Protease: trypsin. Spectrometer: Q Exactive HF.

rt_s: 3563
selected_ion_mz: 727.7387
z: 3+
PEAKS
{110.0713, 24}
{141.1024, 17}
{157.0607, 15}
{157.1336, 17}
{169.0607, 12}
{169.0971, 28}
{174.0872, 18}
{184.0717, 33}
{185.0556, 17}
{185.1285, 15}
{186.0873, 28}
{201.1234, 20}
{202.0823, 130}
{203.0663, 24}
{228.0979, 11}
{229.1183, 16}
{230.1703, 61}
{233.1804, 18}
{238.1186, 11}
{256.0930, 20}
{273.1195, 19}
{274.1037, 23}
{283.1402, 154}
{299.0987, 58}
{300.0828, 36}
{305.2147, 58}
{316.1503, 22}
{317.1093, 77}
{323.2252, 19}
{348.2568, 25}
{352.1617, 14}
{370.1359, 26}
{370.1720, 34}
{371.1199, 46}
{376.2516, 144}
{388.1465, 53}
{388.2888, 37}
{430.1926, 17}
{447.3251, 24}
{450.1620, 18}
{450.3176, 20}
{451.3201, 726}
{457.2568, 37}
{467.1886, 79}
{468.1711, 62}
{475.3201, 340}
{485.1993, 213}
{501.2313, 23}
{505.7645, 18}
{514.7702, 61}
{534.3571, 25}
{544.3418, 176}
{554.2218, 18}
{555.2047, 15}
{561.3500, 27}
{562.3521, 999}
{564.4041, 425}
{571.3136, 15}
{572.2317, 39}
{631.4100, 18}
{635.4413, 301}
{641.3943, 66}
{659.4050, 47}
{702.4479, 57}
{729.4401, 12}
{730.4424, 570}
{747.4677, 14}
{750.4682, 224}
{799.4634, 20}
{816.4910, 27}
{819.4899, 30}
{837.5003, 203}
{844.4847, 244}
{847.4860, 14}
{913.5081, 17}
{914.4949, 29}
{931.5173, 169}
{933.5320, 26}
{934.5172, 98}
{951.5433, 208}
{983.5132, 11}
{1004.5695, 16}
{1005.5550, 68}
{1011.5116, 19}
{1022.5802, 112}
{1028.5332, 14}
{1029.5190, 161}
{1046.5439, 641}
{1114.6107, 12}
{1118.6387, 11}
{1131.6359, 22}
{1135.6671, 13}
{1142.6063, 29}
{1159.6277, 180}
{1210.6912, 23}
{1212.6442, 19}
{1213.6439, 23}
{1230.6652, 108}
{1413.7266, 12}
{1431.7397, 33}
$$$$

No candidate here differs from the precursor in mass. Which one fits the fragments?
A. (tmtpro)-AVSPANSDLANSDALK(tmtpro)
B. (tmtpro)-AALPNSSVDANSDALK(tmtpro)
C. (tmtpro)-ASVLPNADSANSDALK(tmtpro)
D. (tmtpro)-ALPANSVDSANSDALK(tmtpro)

Option A. The counts of b and y ions that match are 19 for A, 11 for B, 12 for C and 11 for D.

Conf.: confident
Ions assigned:
141.1024: int. PA-CO
157.1336: int. LA-CO
169.0971: int. PA
174.0872: int. NS-CO
184.0717: int. NS-H2O
185.0556: int. SD-H2O
185.1285: int. LA
186.0873: int. AN
201.1234: int. DL-CO
202.0823: int. NS
203.0663: int. SD
229.1183: int. DL
256.0930: int. SDA-H2O
273.1195: int. ANS
274.1037: int. SDA
283.1402: int. PAN
299.0987: int. NSD-H2O
305.2147: cleaved tag
316.1503: int. SDL
317.1093: int. NSD
348.2568: a1+
370.1720: int. SPAN
376.2516: b1+
388.1465: int. ANSD
430.1926: int. NSDL
447.3251: a2+
451.3201: y1+
475.3201: b2+
485.1993: int. PANSD
534.3571: a3+
544.3418: b3-H2O+
562.3521: b3+
564.4041: y2+
631.4100: a4+
635.4413: y3+
641.3943: b4-H2O+
659.4050: b4+
702.4479: a5+
730.4424: b5+
750.4682: y4+
816.4910: a6+
819.4899: y5-H2O+
837.5003: y5+
844.4847: b6+
913.5081: b7-H2O+
914.4949: b7-NH3+
931.5173: b7+
933.5320: y6-H2O+
934.5172: y6-NH3+
951.5433: y6+
1004.5695: y7-H2O+
1005.5550: y7-NH3+
1022.5802: y7+
1028.5332: b8-H2O+
1029.5190: b8-NH3+
1046.5439: b8+
1118.6387: y8-NH3+
1131.6359: a9+
1135.6671: y8+
1142.6063: b9-NH3+
1159.6277: b9+
1212.6442: b10-H2O+
1213.6439: b10-NH3+
1230.6652: b10+
1413.7266: b12-H2O+
1431.7397: b12+